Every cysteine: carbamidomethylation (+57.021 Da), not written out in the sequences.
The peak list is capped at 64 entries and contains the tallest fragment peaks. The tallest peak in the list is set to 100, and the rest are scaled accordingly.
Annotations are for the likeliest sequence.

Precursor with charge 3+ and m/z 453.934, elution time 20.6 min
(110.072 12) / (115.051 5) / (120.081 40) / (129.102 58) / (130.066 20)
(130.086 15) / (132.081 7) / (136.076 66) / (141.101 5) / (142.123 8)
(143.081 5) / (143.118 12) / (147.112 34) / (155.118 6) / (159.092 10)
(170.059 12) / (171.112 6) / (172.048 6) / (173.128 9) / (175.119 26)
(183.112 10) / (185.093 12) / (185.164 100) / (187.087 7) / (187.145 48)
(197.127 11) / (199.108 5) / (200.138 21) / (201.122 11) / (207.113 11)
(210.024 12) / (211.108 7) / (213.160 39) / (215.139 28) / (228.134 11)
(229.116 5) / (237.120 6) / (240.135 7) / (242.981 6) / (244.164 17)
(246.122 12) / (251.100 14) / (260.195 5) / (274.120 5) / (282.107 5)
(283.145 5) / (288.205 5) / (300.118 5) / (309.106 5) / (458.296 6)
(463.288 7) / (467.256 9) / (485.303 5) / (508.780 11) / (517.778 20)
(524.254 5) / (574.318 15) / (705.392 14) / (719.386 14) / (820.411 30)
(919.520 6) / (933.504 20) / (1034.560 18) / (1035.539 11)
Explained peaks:
147.112: y1 +K
463.288: y4 +TSK
705.392: y6 +NQ
820.411: y7 +D
933.504: y8 +I
467.256: y8^2+
1034.560: y9 +T
517.778: y9^2+
574.318: y10^2+ +I
213.160: b2 +IV
129.102: y1-H2O
130.086: y1-NH3
508.780: y9-H2O^2+
185.164: a2
Putative IDs:
  IVITIDNQTSKK: 99%
Elemental formula: C59H106N16O20
Share of listed intensity explained: 39%
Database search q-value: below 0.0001
Order not shown by the fragments: I1-V2, N7-Q8, T9-K11

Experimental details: The sample analysed here came from Arabidopsis thaliana. The sample: strain: Col-0; material: seedling nuclei; time: 15-day-old seedlings; medium: MS medium with 1% sucrose; extract: nuclear protein extract. Digestion of the proteins employed trypsin. Recorded on Q Exactive Plus.